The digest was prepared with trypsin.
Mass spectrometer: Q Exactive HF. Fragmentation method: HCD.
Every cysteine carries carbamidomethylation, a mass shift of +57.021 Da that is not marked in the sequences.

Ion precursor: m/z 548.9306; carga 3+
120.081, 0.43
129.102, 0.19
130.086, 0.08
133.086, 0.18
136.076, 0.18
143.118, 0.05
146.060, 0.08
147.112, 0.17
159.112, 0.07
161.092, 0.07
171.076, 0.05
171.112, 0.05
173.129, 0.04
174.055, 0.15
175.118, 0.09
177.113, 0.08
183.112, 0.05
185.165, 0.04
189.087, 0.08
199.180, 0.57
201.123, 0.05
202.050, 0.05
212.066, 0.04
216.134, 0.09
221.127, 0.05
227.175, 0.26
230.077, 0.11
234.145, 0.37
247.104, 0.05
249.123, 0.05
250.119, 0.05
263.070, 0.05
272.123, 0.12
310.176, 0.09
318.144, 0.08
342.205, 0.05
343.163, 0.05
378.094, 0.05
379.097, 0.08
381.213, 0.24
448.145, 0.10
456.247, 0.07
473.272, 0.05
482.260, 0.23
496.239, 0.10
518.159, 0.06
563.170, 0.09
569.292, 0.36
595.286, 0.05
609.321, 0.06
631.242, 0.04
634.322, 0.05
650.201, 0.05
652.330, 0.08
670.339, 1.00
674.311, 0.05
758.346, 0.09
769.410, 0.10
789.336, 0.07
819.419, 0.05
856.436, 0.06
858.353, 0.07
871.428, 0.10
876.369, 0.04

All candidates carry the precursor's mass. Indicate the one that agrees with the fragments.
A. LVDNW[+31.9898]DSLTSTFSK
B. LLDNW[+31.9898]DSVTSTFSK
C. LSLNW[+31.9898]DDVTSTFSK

Option: B; peptide: LLDNW[+31.9898]DSVTSTFSK. b and y ions with a match: 6 for A, 14 for B and 9 for C.

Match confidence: 90%
Assignments: y1 (147.112), y2 (234.145), y3 (381.213), y4 (482.260), y5 (569.292), y6 (670.339), y7 (769.410), y8 (856.436), b2 (227.175), b3 (342.205), b4 (456.247), b5 (674.311), b6 (789.336), b7 (876.369), y1-H2O (129.102), y1-NH3 (130.086), y2-H2O (216.134), y6-H2O (652.330), b7-H2O (858.353), a2 (199.180), int TS-CO (161.092), int TS-H2O (171.076), int VT-CO (173.129), int VT-H2O (183.112), int TS (189.087), int VT (201.123), int TF-CO (221.127), int DN (230.077), int TF (249.123), int LDN (343.163), int DNW[+31.9898] (448.145), int DNW[+31.9898]D (563.170), Imm-F (120.081)